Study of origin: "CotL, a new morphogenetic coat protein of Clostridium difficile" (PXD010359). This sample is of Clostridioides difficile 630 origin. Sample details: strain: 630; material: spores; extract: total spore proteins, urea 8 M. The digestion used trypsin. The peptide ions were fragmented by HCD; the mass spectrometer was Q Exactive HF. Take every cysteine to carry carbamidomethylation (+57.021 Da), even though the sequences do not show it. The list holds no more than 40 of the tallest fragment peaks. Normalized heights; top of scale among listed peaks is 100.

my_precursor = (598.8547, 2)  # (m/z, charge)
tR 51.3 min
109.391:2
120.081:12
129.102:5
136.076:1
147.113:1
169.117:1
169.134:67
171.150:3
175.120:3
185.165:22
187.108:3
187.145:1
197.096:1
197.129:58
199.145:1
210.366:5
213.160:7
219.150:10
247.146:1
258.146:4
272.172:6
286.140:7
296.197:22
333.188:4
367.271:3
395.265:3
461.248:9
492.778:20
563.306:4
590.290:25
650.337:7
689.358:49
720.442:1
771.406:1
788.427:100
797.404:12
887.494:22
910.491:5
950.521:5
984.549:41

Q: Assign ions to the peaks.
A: 169.134 internal-VP-CO; 171.150 internal-VV-CO; 175.120 y1; 185.165 a2; 197.129 internal-VP; 199.145 internal-VV; 213.160 b2; 296.197 internal-VPV; 333.188 y3; 395.265 internal-VPVV; 461.248 y4; 492.778 y9^2; 590.290 y5; 689.358 y6; 771.406 y7-NH3; 788.427 y7; 887.494 y8; 984.549 y9

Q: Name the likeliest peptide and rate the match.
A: LVPVVVEQTGR
Confidence: confident

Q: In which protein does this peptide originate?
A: ATP-dependent Clp protease proteolytic subunit (clpP1, Q180F0), residues 3 to 13.